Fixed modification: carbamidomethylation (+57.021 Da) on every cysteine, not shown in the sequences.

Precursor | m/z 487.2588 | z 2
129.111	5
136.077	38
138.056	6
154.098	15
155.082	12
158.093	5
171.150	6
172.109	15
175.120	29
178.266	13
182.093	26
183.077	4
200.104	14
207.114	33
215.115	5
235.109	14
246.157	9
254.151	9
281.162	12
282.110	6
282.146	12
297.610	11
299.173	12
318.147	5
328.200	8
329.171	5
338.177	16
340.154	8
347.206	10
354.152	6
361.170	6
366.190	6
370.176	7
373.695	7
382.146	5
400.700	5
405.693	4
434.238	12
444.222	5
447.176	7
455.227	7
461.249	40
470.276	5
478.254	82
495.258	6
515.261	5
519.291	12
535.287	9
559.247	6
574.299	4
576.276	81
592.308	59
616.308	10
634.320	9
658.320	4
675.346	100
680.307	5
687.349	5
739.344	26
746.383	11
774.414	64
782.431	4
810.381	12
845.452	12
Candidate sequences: {"QAVVDNTAR": "confident"}
Formula: C39H68N14O15; Theoretical neutral mass: 972.4989 Da; Error: +4.3 ppm; Explained intensity: 56%; Bond coverage: 8 of 8; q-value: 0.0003; Order taken from the database: none
Ion assignments: y1-NH3 = 158.09, a2 = 172.11, y1 = 175.12, b2-H2O = 182.09, b2-NH3 = 183.08, b2 = 200.10, y2 = 246.16, b3-H2O = 281.16, b3-NH3 = 282.15, b3 = 299.17, y6-H2O²⁺ = 329.17, y6²⁺ = 338.18, y3 = 347.21, y4-NH3 = 444.22, y4 = 461.25, parent-H2O²⁺ = 478.25, b5-H2O = 495.26, y5-NH3 = 559.25, y5 = 576.28, y6-NH3 = 658.32, y6 = 675.35, y7 = 774.41, y8 = 845.45
Likely also present: YAM[Oxidation]GTSTAR, 2+, precursor 487.23. Ions: b2 = 235.11, b3 = 382.15, y4 = 434.24, y5 = 535.29, y6 = 592.31, y7 = 739.34, y8 = 810.38

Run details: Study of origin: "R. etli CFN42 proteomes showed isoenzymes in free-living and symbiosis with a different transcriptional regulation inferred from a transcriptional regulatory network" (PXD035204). This one is from Rhizobium etli CFN 42. Sample conditions: strain: CFN42; material: bacteroids from root nodules; setting: symbiosis with Phaseolus vulgaris; time: 18 days post-inoculation. Digestion enzyme: trypsin. Mass spectrometer: LTQ. Fragmentation method: HCD.